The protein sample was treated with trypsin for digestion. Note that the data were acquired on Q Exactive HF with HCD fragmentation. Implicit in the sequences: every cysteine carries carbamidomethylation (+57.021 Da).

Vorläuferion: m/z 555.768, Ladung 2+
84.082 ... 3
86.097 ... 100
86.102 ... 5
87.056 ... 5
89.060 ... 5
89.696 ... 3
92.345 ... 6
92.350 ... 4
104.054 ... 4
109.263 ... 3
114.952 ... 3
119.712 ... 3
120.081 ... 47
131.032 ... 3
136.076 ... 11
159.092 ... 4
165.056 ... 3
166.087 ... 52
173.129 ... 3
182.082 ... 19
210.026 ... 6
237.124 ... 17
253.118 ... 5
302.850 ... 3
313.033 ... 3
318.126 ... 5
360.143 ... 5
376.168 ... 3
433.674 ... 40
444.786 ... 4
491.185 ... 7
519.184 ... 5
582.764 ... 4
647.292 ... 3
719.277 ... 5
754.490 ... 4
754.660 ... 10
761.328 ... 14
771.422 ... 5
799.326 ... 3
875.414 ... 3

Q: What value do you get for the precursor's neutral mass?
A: Neutral mass = 2 × (m/z − 1.00728) = 1109.521 Da.

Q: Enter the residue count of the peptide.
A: Its length is 9 residues.

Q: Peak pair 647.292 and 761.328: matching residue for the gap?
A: Spacing 114.036 -> asparagine (N), residue mass 114.043.

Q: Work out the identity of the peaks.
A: y1 166.087 | y2 237.124 | b2 318.126 | b5 647.292 | b6 761.328 | L/I immonium 86.097 | N immonium 87.056 | M immonium 104.054 | F immonium 120.081 | W immonium 159.092

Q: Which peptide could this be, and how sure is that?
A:
* MWSIENIAF: very strong, 98%

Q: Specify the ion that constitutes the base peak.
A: m/z 86.097 is assigned as L/I immonium, that is, the immonium ion of leucine or isoleucine.